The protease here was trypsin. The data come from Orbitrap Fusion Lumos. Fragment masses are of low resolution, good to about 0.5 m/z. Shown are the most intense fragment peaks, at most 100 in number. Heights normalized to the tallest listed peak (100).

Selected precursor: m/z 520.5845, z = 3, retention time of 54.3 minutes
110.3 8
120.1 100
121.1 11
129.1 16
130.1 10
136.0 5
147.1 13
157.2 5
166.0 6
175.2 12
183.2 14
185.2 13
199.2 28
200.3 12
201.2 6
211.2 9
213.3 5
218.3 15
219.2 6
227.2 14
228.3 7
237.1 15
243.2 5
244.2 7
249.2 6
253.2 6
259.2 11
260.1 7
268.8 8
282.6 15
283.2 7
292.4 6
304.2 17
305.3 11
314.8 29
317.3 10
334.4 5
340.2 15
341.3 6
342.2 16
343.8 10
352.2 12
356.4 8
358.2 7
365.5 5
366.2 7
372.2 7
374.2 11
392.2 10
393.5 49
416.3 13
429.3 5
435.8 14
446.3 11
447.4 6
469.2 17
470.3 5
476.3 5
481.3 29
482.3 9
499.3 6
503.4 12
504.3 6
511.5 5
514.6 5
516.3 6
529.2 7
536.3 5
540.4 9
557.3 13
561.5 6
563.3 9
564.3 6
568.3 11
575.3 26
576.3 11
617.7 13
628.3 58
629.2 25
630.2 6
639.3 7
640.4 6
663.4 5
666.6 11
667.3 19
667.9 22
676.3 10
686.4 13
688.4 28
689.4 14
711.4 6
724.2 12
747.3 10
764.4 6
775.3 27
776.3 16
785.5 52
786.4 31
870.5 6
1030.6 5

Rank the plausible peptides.
VHDEM(ox)FPLEEVAK (prob. 99%)

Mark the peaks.
F immonium 120.1; y_1-H2O 129.1; y_1 147.1; y_2 218.3; b_2 237.1; b_5++ 314.8; y_3 317.3; b_3 352.2; y_7++ 393.5; y_4-NH3 429.3; y_4 446.3; b_4 481.3; b_4 isotope 482.3; y_9++ 540.4; y_5-H2O 557.3; y_5 575.3; y_5 isotope 576.3; b_5 628.3; b_5 isotope 629.2; y_6 688.4; y_6 isotope 689.4; b_6 775.3; b_6 isotope 776.3; y_7 785.5; y_7 isotope 786.4

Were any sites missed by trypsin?
No, none.

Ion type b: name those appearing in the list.
b2, b3, b4, b5 and b6.

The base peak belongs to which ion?
m/z 120.1 is due to F immonium, that is, the immonium ion of phenylalanine.